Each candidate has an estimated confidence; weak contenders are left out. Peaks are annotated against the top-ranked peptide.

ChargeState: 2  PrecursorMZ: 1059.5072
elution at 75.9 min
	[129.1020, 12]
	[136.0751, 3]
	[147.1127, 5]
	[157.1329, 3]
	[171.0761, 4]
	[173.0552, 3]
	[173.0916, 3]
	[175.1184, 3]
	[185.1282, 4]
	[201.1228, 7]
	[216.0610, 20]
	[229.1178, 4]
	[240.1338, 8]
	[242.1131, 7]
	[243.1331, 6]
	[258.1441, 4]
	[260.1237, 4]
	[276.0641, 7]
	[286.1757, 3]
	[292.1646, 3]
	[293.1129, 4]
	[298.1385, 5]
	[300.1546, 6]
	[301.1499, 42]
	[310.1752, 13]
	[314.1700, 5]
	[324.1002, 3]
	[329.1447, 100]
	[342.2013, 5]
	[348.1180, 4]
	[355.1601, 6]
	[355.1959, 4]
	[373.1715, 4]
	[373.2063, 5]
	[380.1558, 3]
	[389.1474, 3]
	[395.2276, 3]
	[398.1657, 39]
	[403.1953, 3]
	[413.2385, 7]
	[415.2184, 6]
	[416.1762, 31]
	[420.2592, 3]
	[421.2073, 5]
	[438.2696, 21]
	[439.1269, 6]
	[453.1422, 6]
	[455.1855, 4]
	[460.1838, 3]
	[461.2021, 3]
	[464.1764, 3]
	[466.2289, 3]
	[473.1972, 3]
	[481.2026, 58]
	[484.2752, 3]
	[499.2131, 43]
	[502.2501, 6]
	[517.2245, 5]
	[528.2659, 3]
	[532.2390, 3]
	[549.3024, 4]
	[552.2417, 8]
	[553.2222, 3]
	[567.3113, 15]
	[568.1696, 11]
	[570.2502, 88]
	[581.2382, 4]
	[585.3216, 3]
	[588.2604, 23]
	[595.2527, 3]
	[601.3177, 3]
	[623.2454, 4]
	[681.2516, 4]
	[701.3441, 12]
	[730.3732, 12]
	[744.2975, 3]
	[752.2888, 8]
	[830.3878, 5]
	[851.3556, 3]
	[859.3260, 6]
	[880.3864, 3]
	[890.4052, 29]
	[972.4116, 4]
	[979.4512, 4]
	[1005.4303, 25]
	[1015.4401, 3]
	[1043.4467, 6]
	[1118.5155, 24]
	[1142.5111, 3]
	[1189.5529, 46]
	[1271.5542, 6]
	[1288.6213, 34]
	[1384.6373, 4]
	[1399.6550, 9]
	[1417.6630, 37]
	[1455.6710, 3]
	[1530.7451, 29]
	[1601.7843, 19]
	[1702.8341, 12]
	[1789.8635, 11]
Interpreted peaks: 147.1127 -> y1, 310.1752 -> y2, 438.2696 -> y3, 567.3113 -> y4, 730.3732 -> y5, 890.4052 -> y6, 1005.4303 -> y7, 1118.5155 -> y8, 1189.5529 -> y9, 1288.6213 -> y10, 1417.6630 -> y11, 1530.7451 -> y12, 1601.7843 -> y13, 1702.8341 -> y14, 1789.8635 -> y15, 216.0610 -> b2, 329.1447 -> b3, 416.1762 -> b4, 517.2245 -> b5, 588.2604 -> b6, 701.3441 -> b7, 830.3878 -> b8, 129.1020 -> y1-H2O, 292.1646 -> y2-H2O, 420.2592 -> y3-H2O, 549.3024 -> y4-H2O, 1399.6550 -> y11-H2O, 398.1657 -> b4-H2O, 499.2131 -> b5-H2O, 570.2502 -> b6-H2O, 301.1499 -> a3, 157.1329 -> internal AL-CO, 173.0916 -> internal TA, 185.1282 -> internal AL, 201.1228 -> internal LS, 229.1178 -> internal DL, 240.1338 -> internal EK-H2O, 242.1131 -> internal STA-H2O, 243.1331 -> internal LE, 258.1441 -> internal EK, 260.1237 -> internal STA, 276.0641 -> internal DC(cam), 286.1757 -> internal TAL, 293.1129 -> internal YE, 300.1546 -> internal EVA, 314.1700 -> internal ALE, 324.1002 -> internal C(cam)Y, 342.2013 -> internal LEV, 373.2063 -> internal LSTA, 389.1474 -> internal IDC(cam), 403.1953 -> internal YEK-H2O, 413.2385 -> internal ALEV, 415.2184 -> internal TALE, 421.2073 -> internal YEK, 439.1269 -> internal DC(cam)Y, 453.1422 -> internal C(cam)YE, 460.1838 -> internal AIDC(cam), 568.1696 -> internal DC(cam)YE, 581.2382 -> internal C(cam)YEK, 136.0751 -> immonium Y
Ranked matches:
  (carb)-GDLSTALEVAIDC(cam)YEKYK | confident, 99%
Chemical formula: C92H144N22O33S; Explained intensity: 81%; Bond coverage: 16 of 17; Organism: Homo sapiens

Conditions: The sample material stems from Homo sapiens. Conditions of this sample: clinical group: histologically normal; time: fetal; material: testis; extract: basic reversed-phase peptide fractionation; method: basic reversed-phase fractionation, LTQ Orbitrap Elite; fraction: 09. Digestion was done with trypsin. Fragmentation by HCD.